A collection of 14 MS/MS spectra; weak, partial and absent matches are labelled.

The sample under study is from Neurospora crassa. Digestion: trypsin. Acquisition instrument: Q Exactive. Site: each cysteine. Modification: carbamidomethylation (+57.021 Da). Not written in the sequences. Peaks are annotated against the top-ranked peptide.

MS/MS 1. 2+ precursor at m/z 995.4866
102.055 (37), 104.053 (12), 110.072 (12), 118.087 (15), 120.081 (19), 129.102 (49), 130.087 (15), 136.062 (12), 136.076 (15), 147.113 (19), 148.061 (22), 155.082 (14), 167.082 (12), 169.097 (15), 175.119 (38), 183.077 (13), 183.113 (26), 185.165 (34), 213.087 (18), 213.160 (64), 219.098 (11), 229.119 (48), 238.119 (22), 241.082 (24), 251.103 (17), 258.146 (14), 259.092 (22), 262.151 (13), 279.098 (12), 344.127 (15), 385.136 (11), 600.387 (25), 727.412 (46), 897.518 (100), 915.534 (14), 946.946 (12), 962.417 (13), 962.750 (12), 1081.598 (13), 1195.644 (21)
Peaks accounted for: y1 at 175.119, y2 at 262.151, y7 at 727.412, y11 at 1081.598, y13 at 1195.644
Match: TTS[+79.9663]PASGLGGPGSIPSPAISR [tentative, 40%]; else TTSPAS[+79.9663]GLGGPGSIPSPAISR [speculative, 25%]; else T[+79.9663]TSPASGLGGPGSIPSPAISR [speculative, 10%]; else TT[+79.9663]SPASGLGGPGSIPSPAISR [speculative, 10%]
Positional isomers that this scan does not fully resolve.

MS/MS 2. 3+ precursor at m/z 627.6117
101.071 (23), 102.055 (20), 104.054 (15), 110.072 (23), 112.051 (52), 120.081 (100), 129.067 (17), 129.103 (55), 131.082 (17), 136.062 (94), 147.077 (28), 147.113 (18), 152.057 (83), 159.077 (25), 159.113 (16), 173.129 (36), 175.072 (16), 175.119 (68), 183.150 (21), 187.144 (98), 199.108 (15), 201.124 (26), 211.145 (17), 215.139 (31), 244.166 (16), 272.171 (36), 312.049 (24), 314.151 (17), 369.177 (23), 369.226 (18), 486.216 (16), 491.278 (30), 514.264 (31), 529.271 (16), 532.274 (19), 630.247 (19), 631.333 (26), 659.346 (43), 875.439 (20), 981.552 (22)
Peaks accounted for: y1 at 147.113, y6 at 630.247, b2 at 215.139, y1-H2O at 129.103, y6-H3PO4 at 532.274, y7-H3PO4 at 631.333, a2 at 187.144, imm. E at 102.055, imm. F at 120.081
Match: TLEDPSSSTFSVGAS[+79.9663]STK [speculative, 25%]; else TLEDPSSSTFSVGASS[+79.9663]TK [speculative, 25%]; else TLEDPSSSTFSVGASST[+79.9663]K [speculative, 5%]
Positional isomers that this scan does not fully resolve.

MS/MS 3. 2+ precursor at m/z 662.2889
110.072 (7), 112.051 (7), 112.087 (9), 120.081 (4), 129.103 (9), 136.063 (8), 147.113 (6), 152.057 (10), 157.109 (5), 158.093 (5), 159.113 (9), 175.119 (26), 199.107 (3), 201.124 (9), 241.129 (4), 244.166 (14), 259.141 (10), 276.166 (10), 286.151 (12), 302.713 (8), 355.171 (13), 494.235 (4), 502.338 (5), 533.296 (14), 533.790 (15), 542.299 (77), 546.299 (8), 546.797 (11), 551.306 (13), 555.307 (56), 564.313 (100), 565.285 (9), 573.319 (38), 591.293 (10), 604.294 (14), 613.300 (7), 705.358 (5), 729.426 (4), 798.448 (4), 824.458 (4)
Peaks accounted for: y1 at 175.119, y2 at 276.166, y4 at 502.338, b2 at 286.151, y1-H2O at 157.109, y1-NH3 at 158.093, y2-NH3 at 259.141, b3-H3PO4 at 355.171, p-H3PO4++ at 613.300, imm. R-NH3 at 112.087
Match: RES[+79.9663]TTS[+79.9663]LITR [tentative, 45%]; else RES[+79.9663]TT[+79.9663]SLITR [speculative, 20%]; else RES[+79.9663]T[+79.9663]TSLITR [speculative, 15%]
Positional isomers that this scan does not fully resolve.

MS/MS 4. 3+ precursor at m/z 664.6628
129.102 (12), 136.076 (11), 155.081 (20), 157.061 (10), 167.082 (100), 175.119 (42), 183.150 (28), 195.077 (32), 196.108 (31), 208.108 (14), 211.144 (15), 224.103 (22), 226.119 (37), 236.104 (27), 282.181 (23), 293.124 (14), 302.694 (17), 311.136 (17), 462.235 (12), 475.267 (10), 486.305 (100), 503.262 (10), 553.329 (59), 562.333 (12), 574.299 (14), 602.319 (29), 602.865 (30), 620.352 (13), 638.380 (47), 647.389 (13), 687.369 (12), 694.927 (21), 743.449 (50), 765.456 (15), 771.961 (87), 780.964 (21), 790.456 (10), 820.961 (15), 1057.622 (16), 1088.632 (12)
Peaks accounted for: y1 at 175.119, y4 at 486.305, y10++ at 602.319, y12++ at 687.369, y15++ at 820.961, y7-H3PO4 at 765.456, y10-H3PO4++ at 553.329, y11-H3PO4++ at 602.865, y12-H3PO4++ at 638.380, y13-H3PO4++ at 694.927, y14-H3PO4++ at 743.449, y15-H3PO4++ at 771.961, b2-H3PO4 at 157.061, b4-H3PO4 at 311.136, internal PG at 155.081, internal PL-CO at 183.150, internal PL at 211.144, internal PLA at 282.181
Match: SS[+79.9663]PGPLAVPSRPVT[+79.9663]PTLR [fair, 65%]; else S[+79.9663]SPGPLAVPSRPVT[+79.9663]PTLR [speculative, 30%]
Positional isomers that this scan does not fully resolve.

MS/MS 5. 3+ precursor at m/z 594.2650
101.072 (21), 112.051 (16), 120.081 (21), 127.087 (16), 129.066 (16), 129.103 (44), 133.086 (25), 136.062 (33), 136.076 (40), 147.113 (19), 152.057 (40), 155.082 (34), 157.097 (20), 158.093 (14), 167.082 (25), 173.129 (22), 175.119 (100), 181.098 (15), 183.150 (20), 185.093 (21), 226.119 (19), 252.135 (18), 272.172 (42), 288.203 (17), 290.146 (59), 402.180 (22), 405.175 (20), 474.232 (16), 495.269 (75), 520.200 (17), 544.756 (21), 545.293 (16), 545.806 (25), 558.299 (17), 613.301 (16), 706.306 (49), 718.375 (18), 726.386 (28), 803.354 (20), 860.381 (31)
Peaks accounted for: y1 at 175.119, y2 at 290.146, y3 at 405.175, y4 at 520.200, y6 at 706.306, y7 at 803.354, y7++ at 402.180, y8 at 860.381, y1-NH3 at 158.093, b3-H3PO4 at 252.135, b6-H3PO4 at 613.301, b7-H3PO4 at 726.386, imm. Y at 136.076
Match: APT[+79.9663]PTYIPGPSVDDDR [good, 85%]; else APTPT[+79.9663]YIPGPSVDDDR [speculative, 10%]
Positional isomers that this scan does not fully resolve.

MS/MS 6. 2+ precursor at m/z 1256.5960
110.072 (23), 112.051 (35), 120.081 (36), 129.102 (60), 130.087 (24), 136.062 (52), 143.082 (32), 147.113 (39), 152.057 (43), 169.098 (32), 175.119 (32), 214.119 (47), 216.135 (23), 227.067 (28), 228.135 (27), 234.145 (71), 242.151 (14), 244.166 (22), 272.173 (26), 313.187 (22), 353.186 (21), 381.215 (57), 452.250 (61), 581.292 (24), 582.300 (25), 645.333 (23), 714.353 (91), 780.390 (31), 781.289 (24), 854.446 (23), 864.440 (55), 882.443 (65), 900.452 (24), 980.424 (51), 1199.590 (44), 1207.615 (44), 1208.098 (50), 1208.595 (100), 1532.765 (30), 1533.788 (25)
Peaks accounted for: y1 at 147.113, y2 at 234.145, y3 at 381.215, y4 at 452.250, y5 at 581.292, y7 at 780.390, y14 at 1532.765, b6 at 645.333, b9 at 980.424, y1-H2O at 129.102, y1-NH3 at 130.087, y2-H2O at 216.135, b7-H3PO4 at 714.353, b9-H3PO4 at 882.443, p-H3PO4++ at 1207.615, internal PA at 169.098, internal LN at 228.135, internal QI at 242.151, internal IQA at 313.187, imm. F at 120.081
Match: SSSLNRS[+79.9663]PAPGTQQQIQAEAFSK [fair, 80%]

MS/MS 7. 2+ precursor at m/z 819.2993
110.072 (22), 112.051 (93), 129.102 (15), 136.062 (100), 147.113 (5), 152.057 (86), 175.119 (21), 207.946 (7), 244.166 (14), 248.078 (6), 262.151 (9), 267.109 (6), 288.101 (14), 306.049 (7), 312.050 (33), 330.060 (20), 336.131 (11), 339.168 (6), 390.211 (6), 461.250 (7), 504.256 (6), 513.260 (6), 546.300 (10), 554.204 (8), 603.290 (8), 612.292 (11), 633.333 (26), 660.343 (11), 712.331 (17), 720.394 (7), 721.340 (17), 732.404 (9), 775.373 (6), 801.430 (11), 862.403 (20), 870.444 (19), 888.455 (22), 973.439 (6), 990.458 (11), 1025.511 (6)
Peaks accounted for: y1 at 175.119, y2 at 262.151, y6 at 546.300, y7 at 633.333, y8 at 732.404, y9-H3PO4 at 801.430, y10-H3PO4 at 888.455, y11-H3PO4 at 1025.511, y11-H3PO4++ at 513.260, b3-H3PO4 at 288.101, b5-H3PO4 at 554.204, imm. H at 110.072
Match: S[+79.9663]MSEHSS[+79.9663]VSGGGLSR [tentative, 40%]; else SMS[+79.9663]EHSS[+79.9663]VSGGGLSR [speculative, 20%]; else S[+79.9663]MSEHS[+79.9663]SVSGGGLSR [speculative, 15%]; else SMS[+79.9663]EHS[+79.9663]SVSGGGLSR [speculative, 10%]
Positional isomers that this scan does not fully resolve.

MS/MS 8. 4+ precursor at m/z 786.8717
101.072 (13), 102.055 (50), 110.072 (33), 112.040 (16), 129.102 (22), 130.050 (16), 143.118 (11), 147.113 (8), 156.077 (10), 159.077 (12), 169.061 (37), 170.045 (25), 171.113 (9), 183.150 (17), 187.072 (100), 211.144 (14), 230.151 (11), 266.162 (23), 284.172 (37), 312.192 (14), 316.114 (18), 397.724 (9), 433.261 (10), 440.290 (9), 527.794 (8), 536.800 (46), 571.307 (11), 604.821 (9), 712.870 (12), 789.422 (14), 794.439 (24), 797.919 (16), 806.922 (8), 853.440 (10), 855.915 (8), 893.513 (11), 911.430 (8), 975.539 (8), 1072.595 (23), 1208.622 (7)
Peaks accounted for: y1 at 147.113, y2 at 284.172, y8 at 975.539, y9 at 1072.595, y9++ at 536.800, y15++ at 855.915, b1 at 130.050, b2 at 187.072, b3 at 316.114, y1-H2O at 129.102, y2-H2O at 266.162, y9-H2O++ at 527.794, y10-H3PO4++ at 571.307, y15-H3PO4++ at 806.922, b2-H2O at 169.061, b12-H3PO4 at 1208.622, a1 at 102.055, a2 at 159.077, internal AV-CO at 143.118, internal AV at 171.113, internal PL-CO at 183.150, internal PL at 211.144, internal TK at 230.151, internal PLT at 312.192, internal PLTK at 440.290, imm. Q at 101.072, imm. H at 110.072
Match: [+42.0106]-SGEPLTKVDS[+79.9663]AVQGLEATS[+79.9663]PPKESHIHK [tentative, 55%]; else [+42.0106]-SGEPLT[+79.9663]KVDSAVQGLEATS[+79.9663]PPKESHIHK [speculative, 30%]
Positional isomers that this scan does not fully resolve.

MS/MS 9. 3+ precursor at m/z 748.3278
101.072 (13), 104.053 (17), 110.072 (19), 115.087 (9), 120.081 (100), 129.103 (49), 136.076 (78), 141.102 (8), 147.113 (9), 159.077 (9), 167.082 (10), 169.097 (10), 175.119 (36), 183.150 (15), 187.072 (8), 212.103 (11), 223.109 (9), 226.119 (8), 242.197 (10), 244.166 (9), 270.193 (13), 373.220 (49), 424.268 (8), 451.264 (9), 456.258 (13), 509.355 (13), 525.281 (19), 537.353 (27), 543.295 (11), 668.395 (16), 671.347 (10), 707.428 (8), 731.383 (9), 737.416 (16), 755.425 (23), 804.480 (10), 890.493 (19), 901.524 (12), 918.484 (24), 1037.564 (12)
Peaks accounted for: y1 at 175.119, y3 at 373.220, b2 at 270.193, b4 at 424.268, b5 at 537.353, b6 at 668.395, b7 at 755.425, b8 at 918.484, y4-H3PO4 at 456.258, y5-H3PO4 at 543.295, y7-H3PO4 at 671.347, b7-H2O at 737.416, a2 at 242.197, a5 at 509.355, a8 at 890.493, internal AS at 159.077, imm. Q at 101.072, imm. M at 104.053, imm. F at 120.081, imm. Y at 136.076
Match: RLPGIMSYFNQS[+79.9663]GAST[+79.9663]PTR [good, 95%]

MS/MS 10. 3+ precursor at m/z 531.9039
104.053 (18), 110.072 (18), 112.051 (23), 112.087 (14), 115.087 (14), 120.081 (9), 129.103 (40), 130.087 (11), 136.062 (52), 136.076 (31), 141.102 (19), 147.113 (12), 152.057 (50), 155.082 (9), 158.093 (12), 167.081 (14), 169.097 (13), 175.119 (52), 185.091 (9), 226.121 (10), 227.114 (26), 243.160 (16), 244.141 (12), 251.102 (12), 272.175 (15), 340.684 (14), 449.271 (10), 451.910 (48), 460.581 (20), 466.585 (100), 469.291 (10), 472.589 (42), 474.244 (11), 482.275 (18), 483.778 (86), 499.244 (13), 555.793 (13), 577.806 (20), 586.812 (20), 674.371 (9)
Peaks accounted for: y1 at 175.119, b2 at 244.141, y1-NH3 at 158.093, b2-NH3 at 227.114, b6-H3PO4++ at 340.684, p-H3PO4+++ at 499.244, imm. R-NH3 at 112.087, imm. Y at 136.076
Match: SRPNS[+79.9663]RPTS[+79.9663]IYR [tentative, 50%]; else SRPNS[+79.9663]RPT[+79.9663]SIYR [speculative, 15%]; else SRPNS[+79.9663]RPTSIY[+79.9663]R [speculative, 10%]; else S[+79.9663]RPNSRPTS[+79.9663]IYR [speculative, 5%]
Positional isomers that this scan does not fully resolve.

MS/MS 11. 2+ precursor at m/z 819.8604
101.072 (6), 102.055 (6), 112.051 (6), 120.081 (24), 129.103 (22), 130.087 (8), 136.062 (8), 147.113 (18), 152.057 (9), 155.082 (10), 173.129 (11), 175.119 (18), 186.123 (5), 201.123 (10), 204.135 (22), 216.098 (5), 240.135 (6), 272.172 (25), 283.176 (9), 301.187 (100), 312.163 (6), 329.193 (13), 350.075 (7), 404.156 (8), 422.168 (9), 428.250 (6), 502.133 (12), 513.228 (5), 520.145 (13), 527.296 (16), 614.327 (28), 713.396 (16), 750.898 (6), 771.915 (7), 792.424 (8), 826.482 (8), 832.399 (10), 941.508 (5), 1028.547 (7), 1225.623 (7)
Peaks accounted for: y1 at 147.113, y2 at 204.135, y3 at 301.187, y8 at 792.424, y1-H2O at 129.103, y1-NH3 at 130.087, y2-H2O at 186.123, y3-H2O at 283.176, a1 at 101.072, imm. F at 120.081
Match: QGTS[+79.9663]T[+79.9663]LVGTFSVPGK [speculative, 35%]; else QGT[+79.9663]ST[+79.9663]LVGTFSVPGK [speculative, 25%]; else QGT[+79.9663]S[+79.9663]TLVGTFSVPGK [speculative, 20%]
Positional isomers that this scan does not fully resolve.

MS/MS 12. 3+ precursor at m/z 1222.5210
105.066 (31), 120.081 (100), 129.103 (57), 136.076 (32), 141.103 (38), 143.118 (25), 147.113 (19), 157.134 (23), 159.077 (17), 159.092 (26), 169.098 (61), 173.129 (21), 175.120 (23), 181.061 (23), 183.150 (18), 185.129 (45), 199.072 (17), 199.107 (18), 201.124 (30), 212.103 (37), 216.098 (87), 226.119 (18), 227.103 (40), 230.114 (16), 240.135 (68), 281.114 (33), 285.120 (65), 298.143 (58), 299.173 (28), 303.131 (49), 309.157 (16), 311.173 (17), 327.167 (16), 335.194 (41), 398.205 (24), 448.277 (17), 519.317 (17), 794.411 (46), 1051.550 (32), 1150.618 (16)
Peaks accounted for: y1 at 147.113, y3 at 335.194, y4 at 448.277, y5 at 519.317, y8 at 794.411, y11 at 1051.550, y12 at 1150.618, b2 at 216.098, b3 at 303.131, y1-H2O at 129.103, b2-NH3 at 199.072, b3-H2O at 285.120, b4-H2O at 398.205
Match: SQSLAS[+79.9663]DLEDDDEEADEDKDDIVSAVGSMAISTK [good, 85%]; else SQS[+79.9663]LASDLEDDDEEADEDKDDIVSAVGSMAISTK [speculative, 5%]
Positional isomers that this scan does not fully resolve.

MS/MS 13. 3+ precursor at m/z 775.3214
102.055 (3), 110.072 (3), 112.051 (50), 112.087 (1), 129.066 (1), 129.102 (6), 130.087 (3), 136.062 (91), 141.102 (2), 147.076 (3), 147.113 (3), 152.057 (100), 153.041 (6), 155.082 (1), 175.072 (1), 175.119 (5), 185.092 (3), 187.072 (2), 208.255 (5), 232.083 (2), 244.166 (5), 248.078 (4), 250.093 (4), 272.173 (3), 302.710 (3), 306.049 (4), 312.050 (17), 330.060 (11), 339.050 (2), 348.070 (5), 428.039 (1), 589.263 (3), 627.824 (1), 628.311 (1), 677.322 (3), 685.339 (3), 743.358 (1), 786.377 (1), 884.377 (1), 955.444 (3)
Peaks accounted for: y1 at 147.113, y2 at 244.166, b2 at 175.072, b5 at 589.263, b9 at 955.444, y1-H2O at 129.102, y1-NH3 at 130.087, a2 at 147.076, imm. E at 102.055, imm. R-NH3 at 112.087
Match: SSEERPPTATTNATTMS[+79.9663]AS[+79.9663]PK [speculative, 15%]; else SSEERPPTATTNAT[+79.9663]TMSAS[+79.9663]PK [speculative, 15%]; else SSEERPPTATTNATT[+79.9663]MSAS[+79.9663]PK [speculative, 10%]; else SSEERPPTAT[+79.9663]TNATTMSAS[+79.9663]PK [speculative, 10%]
Positional isomers that this scan does not fully resolve.

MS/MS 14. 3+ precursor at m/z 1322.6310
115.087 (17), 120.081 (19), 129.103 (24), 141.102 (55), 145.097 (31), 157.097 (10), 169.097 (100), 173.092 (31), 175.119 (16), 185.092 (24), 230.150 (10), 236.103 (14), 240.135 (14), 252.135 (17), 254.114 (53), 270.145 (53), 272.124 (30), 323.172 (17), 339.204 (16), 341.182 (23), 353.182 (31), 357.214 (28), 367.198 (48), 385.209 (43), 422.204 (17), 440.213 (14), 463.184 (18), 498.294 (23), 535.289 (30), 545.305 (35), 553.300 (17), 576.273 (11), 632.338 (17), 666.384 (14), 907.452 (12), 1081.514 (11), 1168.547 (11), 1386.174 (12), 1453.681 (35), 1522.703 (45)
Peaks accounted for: y1 at 175.119, y5 at 545.305, y6 at 632.338, y7++ at 367.198, y9 at 907.452, y11 at 1081.514, y12 at 1168.547, y15 at 1453.681, b2 at 173.092, b3 at 270.145, b4 at 341.182, y16-H3PO4 at 1522.703, y27-H3PO4++ at 1386.174, b3-H2O at 252.135, b4-H2O at 323.172, a2 at 145.097, internal AP-CO at 141.102, internal PS-CO at 157.097, internal AP at 169.097, internal PS at 185.092, internal TK at 230.150, internal APA at 240.135, internal PSS-H2O at 254.114, internal PSS at 272.124, internal PAPS at 353.182, internal PSSI at 385.209, internal PAPSS at 440.213, internal PYSD at 463.184, internal PSSII at 498.294, internal PAPSSI at 553.300
Match: TAPAPSSIITSAPYSDLTETLTKS[+79.9663]PTSSSSSSTSPATTR [fair, 70%]; else TAPAPSSIITSAPYSDLTETLTKSPTS[+79.9663]SSSSSTSPATTR [speculative, 5%]
Positional isomers that this scan does not fully resolve.